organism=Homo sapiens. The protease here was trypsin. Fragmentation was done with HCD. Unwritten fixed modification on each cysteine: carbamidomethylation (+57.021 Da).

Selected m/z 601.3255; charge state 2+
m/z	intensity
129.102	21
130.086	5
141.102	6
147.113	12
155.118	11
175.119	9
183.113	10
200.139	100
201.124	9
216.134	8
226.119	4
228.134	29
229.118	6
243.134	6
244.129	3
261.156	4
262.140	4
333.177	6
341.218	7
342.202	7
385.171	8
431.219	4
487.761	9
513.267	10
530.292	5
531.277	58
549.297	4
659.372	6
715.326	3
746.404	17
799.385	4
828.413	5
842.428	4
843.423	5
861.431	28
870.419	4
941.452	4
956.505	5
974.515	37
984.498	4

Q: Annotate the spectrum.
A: 129.102 (y1-H2O), 130.086 (y1-NH3), 147.113 (y1), 200.139 (a2), 201.124 (int(LD-CO)), 216.134 (int(SK)), 228.134 (b2), 229.118 (int(LD)), 244.129 (y2-H2O), 262.140 (y2), 333.177 (y3), 341.218 (b3), 342.202 (int(ILD)), 385.171 (int(PTAN[+0.9840])), 431.219 (y8^2+), 487.761 (y9^2+), 513.267 (y5-H2O), 531.277 (y5), 659.372 (y6), 746.404 (y7), 843.423 (y8-H2O), 861.431 (y8), 956.505 (y9-H2O), 974.515 (y9)

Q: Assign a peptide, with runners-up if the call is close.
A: NILDSKPTAN[+0.9840]K
Estimated probability: 0.99
Could also be: n/a

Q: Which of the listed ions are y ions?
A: y1, y2, y3, y5, y6, y7, y8 and y9.

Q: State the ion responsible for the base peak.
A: Peak m/z 200.139 -> a2: the first 2 residues (NI), charge 1+, minus CO.

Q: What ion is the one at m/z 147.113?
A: Assignment for m/z 147.113: y1, i.e. the last residue (K), charge 1+.